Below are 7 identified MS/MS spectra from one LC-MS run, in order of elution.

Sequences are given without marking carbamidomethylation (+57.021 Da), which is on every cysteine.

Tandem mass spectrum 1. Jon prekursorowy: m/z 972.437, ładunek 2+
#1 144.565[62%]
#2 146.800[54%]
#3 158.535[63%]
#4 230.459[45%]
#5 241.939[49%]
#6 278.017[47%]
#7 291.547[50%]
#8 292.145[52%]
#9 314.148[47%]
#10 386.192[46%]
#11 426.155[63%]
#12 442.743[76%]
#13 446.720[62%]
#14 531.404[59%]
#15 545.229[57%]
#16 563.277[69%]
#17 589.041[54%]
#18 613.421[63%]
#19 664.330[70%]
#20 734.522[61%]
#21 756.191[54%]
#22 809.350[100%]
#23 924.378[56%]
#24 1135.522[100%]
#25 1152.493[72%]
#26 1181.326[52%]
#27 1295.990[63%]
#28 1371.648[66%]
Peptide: HGCAFHVDEVQTGGGSTGK, very likely, 90%
Peak identities:
426.16 → b4
563.28 → y7
664.33 → y8
809.35 → b7
924.38 → b8
1135.52 → y12
1152.49 → b10
1371.65 → y14

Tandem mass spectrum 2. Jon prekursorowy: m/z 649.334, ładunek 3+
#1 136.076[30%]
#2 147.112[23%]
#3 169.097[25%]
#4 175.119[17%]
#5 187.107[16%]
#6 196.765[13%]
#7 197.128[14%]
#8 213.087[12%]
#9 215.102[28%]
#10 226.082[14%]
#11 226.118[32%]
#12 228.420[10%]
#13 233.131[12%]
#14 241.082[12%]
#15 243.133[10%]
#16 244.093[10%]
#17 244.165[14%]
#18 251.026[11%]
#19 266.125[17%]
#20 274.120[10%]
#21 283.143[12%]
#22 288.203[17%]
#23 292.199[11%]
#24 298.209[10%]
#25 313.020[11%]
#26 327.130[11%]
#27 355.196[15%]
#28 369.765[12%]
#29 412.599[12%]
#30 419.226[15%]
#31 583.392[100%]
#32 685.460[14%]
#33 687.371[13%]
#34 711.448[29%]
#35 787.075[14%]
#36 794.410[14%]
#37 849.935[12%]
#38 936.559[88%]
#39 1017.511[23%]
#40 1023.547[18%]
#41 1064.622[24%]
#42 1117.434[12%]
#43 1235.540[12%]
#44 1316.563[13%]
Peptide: VDQESWHQPQQPVVLR, very likely, 90%
Peak identities:
175.12 → y1
187.11 → a2
197.13 → internal PV
215.10 → b2
226.12 → internal QP
244.09 → internal DQ
266.13 → internal HQ
274.12 → internal SW
288.20 → y2
292.20 → y5^2
583.39 → y5
711.45 → y6
936.56 → y8
1064.62 → y9
1235.54 → b10

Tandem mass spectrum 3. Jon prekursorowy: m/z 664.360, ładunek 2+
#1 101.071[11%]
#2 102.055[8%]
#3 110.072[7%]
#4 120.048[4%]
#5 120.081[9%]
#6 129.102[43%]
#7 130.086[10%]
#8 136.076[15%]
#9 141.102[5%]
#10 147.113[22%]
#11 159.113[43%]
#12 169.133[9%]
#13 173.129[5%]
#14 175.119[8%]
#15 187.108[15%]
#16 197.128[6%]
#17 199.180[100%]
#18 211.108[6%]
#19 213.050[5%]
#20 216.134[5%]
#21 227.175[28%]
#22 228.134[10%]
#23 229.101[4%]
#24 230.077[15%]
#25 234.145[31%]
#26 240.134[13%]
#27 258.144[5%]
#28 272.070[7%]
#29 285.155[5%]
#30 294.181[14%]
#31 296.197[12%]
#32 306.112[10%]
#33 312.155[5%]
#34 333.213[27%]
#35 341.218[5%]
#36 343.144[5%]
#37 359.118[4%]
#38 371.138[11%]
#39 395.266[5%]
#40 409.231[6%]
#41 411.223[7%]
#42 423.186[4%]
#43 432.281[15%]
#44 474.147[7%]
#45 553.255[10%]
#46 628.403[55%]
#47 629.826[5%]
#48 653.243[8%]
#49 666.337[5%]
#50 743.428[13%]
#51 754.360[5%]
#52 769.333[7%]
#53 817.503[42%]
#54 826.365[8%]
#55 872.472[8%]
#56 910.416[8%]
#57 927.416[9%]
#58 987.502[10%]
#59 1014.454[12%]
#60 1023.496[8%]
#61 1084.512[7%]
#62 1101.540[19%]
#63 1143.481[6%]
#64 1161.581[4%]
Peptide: LLNDEDPVVVSK, near certain, 99%
Peak identities:
102.06 → Imm-E
129.10 → y1-H2O
130.09 → y1-NH3
147.11 → y1
159.11 → internal VS-CO
169.13 → internal PV-CO
187.11 → internal VS
197.13 → internal PV
199.18 → a2
216.13 → y2-H2O
227.18 → b2
228.13 → internal LN
230.08 → internal ND
234.15 → y2
296.20 → internal PVV
312.16 → internal DPV
333.21 → y3
341.22 → b3
359.12 → internal NDE
395.27 → internal PVVV
411.22 → internal DPVV
432.28 → y4
474.15 → internal NDED
628.40 → y6
743.43 → y7
872.47 → y8
987.50 → y9
1084.51 → y10-NH3
1101.54 → y10

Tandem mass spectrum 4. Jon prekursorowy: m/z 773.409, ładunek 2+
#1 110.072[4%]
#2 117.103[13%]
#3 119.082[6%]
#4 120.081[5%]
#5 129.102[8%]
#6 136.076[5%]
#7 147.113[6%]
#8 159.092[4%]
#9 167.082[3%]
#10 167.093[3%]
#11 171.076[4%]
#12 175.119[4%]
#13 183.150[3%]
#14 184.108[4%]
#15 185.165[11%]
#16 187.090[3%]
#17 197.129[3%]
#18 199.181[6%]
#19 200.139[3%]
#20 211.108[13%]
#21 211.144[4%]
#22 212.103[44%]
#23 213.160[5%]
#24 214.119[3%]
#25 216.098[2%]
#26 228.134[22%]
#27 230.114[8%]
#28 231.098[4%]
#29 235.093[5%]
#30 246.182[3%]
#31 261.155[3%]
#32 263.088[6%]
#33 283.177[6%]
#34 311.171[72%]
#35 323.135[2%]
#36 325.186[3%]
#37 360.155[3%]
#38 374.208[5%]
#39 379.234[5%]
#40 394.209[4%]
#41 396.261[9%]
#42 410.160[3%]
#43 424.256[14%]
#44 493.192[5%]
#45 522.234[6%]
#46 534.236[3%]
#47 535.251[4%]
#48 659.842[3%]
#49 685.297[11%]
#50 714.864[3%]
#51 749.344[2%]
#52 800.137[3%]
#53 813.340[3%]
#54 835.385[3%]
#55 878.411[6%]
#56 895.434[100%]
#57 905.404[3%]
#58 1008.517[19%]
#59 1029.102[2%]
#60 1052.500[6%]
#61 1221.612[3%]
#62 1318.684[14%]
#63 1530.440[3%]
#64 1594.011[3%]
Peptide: VQPNVIPLYCTNK, near certain, 98%
Peak identities:
129.10 → y1-H2O
136.08 → Imm-Y
147.11 → y1
200.14 → a2
211.11 → b2-NH3
228.13 → b2
261.16 → y2
311.17 → internal PNV
325.19 → b3
374.21 → internal PLY
424.26 → internal PNVI
522.23 → y4
534.24 → internal PLYC
659.84 → y11^2
685.30 → y5
714.86 → y12-H2O^2
878.41 → y7-NH3
895.43 → y7
1008.52 → y8
1318.68 → y11

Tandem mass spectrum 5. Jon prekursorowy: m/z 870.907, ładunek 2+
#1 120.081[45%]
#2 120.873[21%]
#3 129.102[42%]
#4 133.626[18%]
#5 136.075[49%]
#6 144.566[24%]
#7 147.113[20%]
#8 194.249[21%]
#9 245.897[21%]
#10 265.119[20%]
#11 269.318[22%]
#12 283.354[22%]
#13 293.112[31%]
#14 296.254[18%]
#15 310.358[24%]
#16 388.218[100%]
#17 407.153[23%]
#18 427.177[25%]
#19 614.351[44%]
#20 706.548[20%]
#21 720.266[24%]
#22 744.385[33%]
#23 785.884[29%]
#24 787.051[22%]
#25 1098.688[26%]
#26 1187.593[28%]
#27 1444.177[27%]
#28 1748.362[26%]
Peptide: YENFSDIQGGLEPGSK, very likely, 90%
Peak identities:
120.08 → Imm-F
129.10 → y1-H2O
136.08 → Imm-Y
147.11 → y1
265.12 → a2
293.11 → b2
388.22 → y4
407.15 → b3
744.39 → y8
1187.59 → y12

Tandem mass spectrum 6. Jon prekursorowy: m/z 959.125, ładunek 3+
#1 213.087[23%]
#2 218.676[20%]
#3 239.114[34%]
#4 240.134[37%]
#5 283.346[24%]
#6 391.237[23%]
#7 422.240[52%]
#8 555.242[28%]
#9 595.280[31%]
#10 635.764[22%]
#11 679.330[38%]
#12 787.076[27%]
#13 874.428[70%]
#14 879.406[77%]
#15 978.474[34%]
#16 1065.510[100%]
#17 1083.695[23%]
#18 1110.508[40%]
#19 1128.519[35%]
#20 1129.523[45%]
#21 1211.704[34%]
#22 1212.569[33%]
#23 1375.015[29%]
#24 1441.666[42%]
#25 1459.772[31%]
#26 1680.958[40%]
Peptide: EKPDLNDQTSPPLNNFSVAECQLMK, very likely, 90%
Peak identities:
213.09 → internal PD
240.13 → b2-H2O
391.24 → y3
422.24 → internal PPLN
555.24 → internal PDLND
679.33 → y5
874.43 → y15^2
879.41 → y7
978.47 → y8
1065.51 → y9
1110.51 → b10-H2O
1128.52 → b10
1129.52 → b10+i
1212.57 → y10

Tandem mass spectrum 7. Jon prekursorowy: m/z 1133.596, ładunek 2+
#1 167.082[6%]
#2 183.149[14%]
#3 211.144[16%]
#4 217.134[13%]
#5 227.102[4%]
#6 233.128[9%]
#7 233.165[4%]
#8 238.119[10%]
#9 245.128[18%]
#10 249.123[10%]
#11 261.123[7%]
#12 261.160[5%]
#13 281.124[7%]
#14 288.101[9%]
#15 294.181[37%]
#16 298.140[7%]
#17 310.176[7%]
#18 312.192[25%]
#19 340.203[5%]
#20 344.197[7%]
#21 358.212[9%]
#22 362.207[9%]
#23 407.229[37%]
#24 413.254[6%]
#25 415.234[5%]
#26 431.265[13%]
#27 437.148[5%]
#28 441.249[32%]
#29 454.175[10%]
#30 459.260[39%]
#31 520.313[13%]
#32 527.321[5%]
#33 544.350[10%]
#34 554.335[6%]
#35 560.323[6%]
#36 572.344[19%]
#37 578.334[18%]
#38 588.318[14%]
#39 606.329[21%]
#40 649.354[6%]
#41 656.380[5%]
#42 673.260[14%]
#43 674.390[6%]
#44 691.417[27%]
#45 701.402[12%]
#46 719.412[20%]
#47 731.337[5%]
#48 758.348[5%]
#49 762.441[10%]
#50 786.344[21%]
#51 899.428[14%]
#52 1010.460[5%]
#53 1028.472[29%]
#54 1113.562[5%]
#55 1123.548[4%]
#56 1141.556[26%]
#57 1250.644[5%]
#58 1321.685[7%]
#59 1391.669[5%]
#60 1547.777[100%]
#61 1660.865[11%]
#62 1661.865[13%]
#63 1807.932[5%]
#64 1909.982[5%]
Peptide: FPLTFIPEASCQILELPYK, near certain, 99%
Peak identities:
183.15 → internal PL-CO
211.14 → internal PL
217.13 → a2
227.10 → internal PE
233.13 → internal PY-CO
233.17 → internal FI-CO
245.13 → b2
249.12 → internal TF
261.12 → internal PY
261.16 → internal FI
294.18 → internal PLT-H2O
298.14 → internal PEA
310.18 → y2
312.19 → internal PLT
340.20 → b3-H2O
344.20 → internal LTF-H2O
358.21 → b3
362.21 → internal LTF
407.23 → y3
431.27 → a4
441.25 → b4-H2O
459.26 → b4
520.31 → y4
572.34 → internal PLTFI
578.33 → a5
588.32 → b5-H2O
606.33 → b5
649.35 → y5
673.26 → internal PEASCQ
691.42 → a6
701.40 → b6-H2O
719.41 → b6
762.44 → y6
1250.64 → y10
1321.69 → y11
1391.67 → b12
1547.78 → y13
1660.87 → y14
1661.87 → y14+i
1807.93 → y15

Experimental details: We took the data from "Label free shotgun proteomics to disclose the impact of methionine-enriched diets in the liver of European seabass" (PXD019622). The sample originates from Dicentrarchus labrax. Sample details: material: liver; time: 85 days of feeding. Proteolytic enzyme: trypsin. These spectra were measured on Q Exactive.